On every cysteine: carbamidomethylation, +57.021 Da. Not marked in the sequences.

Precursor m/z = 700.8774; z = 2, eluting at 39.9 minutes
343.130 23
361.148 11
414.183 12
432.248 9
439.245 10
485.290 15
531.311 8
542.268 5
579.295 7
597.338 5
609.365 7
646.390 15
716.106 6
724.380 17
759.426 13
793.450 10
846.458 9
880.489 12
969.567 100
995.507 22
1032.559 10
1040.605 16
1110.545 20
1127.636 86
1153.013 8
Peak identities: 432.248 y4; 531.311 y5; 759.426 y7; 969.567 y9; 485.290 y9++; 1040.605 y10; 1127.636 y11; 361.148 b3; 414.183 b4-H2O; 609.365 internal-PIDIVA
Leading candidate: SWSAPIDIVADVK
How sure: 99%
Competing matches: none in contention
Mods: none | Elemental formula: C64H101N15O20 | Calculated mass: 1399.7347 Da | Intensity explained: 61% | Backbone bonds with an ion: 6 of 12 | Protein match: Uncharacterized protein At1g32220, chloroplastic (At1g32220, Q9FVR6) | Observed mass: 1399.740 Da | Termini: one end was not made by the enzyme | Order taken from the database: S1-W2, P5-I6, D7-I8, A10-K13

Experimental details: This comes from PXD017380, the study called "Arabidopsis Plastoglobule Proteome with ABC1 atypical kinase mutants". The material is from Arabidopsis thaliana. Sample conditions: strain: Col-0; time: 2.5 weeks growth; medium: soil, 16 hour photoperiod. Protease used: trypsin. Instrument | Q Exactive.